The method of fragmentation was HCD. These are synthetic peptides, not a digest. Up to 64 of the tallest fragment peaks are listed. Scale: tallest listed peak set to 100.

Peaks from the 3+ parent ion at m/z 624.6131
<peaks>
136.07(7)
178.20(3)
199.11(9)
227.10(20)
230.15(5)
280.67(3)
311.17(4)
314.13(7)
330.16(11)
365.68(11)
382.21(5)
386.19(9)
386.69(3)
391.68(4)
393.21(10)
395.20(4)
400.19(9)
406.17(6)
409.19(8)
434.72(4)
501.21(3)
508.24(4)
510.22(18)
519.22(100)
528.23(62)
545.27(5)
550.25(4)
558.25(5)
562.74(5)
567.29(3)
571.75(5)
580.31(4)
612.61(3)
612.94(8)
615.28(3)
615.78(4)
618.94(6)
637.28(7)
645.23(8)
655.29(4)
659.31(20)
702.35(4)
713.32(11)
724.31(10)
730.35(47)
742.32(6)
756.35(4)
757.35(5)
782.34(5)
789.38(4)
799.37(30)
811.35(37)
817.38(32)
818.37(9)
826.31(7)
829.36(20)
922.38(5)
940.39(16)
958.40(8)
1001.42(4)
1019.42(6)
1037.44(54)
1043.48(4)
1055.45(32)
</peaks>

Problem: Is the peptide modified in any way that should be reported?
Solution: Negative.

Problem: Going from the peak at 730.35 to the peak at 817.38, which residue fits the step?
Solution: A residue mass of 87.03, that of serine (S), matches the observed gap of 87.03.

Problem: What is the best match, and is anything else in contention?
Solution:
* YPVNANASPESSEDYTK (confident)

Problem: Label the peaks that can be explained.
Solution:
136.07: Imm-Y
199.11: internal PE-CO
227.10: internal PE
230.15: y2-H2O
311.17: internal PVN
314.13: internal SPE
382.21: internal PVNA
393.21: y3-H2O
406.17: y7-H2O 2+
508.24: y4-H2O
519.22: y9-H2O 2+
528.23: y9 2+
545.27: b5
562.74: y10-H2O 2+
567.29: internal PVNANA
571.75: y10 2+
618.94: p-NH3 3+
637.28: y5-H2O
645.23: internal PESSED
655.29: y5
659.31: b6
702.35: a7
713.32: b7-NH3
724.31: y6-H2O
730.35: b7
742.32: y6
799.37: b8-H2O
811.35: y7-H2O
817.38: b8
829.36: y7
940.39: y8-H2O
958.40: y8
1037.44: y9-H2O
1043.48: b10
1055.45: y9

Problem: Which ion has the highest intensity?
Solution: Assignment for m/z 519.22: y9-H2O 2+, i.e. the last 9 residues (PESSEDYTK), charge 2+ after loss of water.

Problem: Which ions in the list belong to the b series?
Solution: b5, b6, b7, b8 and b10.

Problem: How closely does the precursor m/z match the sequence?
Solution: We calculate m/z 624.6146, so the error is -2.5 ppm.